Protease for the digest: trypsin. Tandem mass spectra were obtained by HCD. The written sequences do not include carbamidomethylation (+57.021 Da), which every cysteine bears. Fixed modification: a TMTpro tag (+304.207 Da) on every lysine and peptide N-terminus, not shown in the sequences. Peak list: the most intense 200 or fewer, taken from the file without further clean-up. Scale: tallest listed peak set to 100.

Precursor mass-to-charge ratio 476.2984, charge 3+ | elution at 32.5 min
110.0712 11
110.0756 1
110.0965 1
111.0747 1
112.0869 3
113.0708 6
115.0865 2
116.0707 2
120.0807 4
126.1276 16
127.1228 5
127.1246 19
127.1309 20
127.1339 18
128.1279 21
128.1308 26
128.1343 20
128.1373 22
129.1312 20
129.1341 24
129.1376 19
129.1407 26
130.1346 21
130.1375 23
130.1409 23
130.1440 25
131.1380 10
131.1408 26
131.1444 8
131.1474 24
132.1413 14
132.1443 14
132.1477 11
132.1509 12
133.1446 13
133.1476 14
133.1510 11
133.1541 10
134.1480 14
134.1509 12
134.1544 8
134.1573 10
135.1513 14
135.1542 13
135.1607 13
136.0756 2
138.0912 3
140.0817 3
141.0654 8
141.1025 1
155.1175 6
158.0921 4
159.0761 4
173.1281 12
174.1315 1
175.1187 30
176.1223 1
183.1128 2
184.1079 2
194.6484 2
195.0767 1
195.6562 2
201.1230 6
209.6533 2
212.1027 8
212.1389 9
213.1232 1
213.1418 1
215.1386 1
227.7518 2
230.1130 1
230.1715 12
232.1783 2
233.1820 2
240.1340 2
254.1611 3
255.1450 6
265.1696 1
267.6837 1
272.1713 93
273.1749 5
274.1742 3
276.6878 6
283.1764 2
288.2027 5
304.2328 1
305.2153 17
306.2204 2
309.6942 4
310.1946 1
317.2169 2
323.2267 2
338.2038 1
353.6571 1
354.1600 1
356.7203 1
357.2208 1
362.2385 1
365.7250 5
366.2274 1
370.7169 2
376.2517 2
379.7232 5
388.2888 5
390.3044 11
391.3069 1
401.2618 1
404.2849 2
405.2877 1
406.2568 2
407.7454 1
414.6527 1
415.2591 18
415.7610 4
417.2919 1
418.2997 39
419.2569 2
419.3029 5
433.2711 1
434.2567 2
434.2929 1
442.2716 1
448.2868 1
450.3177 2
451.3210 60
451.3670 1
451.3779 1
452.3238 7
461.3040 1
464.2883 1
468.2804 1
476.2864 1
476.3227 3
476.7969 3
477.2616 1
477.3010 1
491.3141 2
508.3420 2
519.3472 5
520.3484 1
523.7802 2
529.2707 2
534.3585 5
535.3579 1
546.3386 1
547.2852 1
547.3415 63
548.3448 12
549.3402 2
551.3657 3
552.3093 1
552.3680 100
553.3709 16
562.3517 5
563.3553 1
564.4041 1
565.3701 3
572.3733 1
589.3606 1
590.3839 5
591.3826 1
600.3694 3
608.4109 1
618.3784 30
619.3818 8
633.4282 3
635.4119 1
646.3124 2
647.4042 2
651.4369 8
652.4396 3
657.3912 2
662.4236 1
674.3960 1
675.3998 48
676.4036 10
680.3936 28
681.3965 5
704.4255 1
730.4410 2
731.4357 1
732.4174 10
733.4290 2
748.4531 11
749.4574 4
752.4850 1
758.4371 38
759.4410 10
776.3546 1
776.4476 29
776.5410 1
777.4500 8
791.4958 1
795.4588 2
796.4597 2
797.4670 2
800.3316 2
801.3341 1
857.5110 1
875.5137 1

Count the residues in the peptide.
8 residues in total.

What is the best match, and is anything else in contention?
LEAGTVTK (very strong, 99%)

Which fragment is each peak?
126.1276 is reporter ion, 127.1228 is reporter ion, 127.1246 is reporter ion, 127.1309 is reporter ion, 127.1339 is reporter ion, 128.1279 is reporter ion, 128.1308 is reporter ion, 128.1343 is reporter ion, 128.1373 is reporter ion, 129.1312 is reporter ion, 129.1341 is reporter ion, 129.1376 is reporter ion, 129.1407 is reporter ion, 130.1346 is reporter ion, 130.1375 is reporter ion, 130.1409 is reporter ion, 130.1440 is reporter ion, 131.1380 is reporter ion, 131.1408 is reporter ion, 131.1444 is reporter ion, 131.1474 is reporter ion, 132.1413 is reporter ion, 132.1443 is reporter ion, 132.1477 is reporter ion, 132.1509 is reporter ion, 133.1446 is reporter ion, 133.1476 is reporter ion, 133.1510 is reporter ion, 133.1541 is reporter ion, 134.1480 is reporter ion, 134.1509 is reporter ion, 134.1544 is reporter ion, 134.1573 is reporter ion, 135.1513 is reporter ion, 135.1542 is reporter ion, 135.1607 is reporter ion, 141.0654 is int(GT-H2O), 159.0761 is int(GT), 173.1281 is int(TV-CO), 174.1315 is int(TV-CO) iso1, 183.1128 is int(TV-H2O), 201.1230 is int(TV), 212.1027 is int(AGT-H2O), 230.1130 is int(AGT), 267.6837 is y2-H2O++, 276.6878 is y2++, 305.2153 is intact tag, 306.2204 is intact tag iso1, 317.2169 is y3-H2O++, 390.3044 is a1, 391.3069 is a1 iso1, 418.2997 is b1, 419.3029 is b1 iso1, 434.2929 is y1-NH3, 451.3210 is y1, 452.3238 is y1 iso1, 519.3472 is a2, 520.3484 is a2 iso1, 534.3585 is y2-H2O, 535.3579 is y2-H2O iso1, 547.3415 is b2, 548.3448 is b2 iso1, 552.3680 is y2, 553.3709 is y2 iso1, 590.3839 is a3, 591.3826 is a3 iso1, 600.3694 is b3-H2O, 618.3784 is b3, 619.3818 is b3 iso1, 633.4282 is y3-H2O, 647.4042 is a4, 651.4369 is y3, 652.4396 is y3 iso1, 657.3912 is b4-H2O, 675.3998 is b4, 676.4036 is b4 iso1, 748.4531 is a5, 749.4574 is a5 iso1, 752.4850 is y4, 758.4371 is b5-H2O, 759.4410 is b5-H2O iso1, 776.4476 is b5, 777.4500 is b5 iso1, 791.4958 is y5-H2O, 857.5110 is b6-H2O, 875.5137 is b6

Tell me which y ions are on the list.
y1, y2, y3 and y4.

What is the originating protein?
Arpin (ARPIN, Q7Z6K5), residues 175 to 182.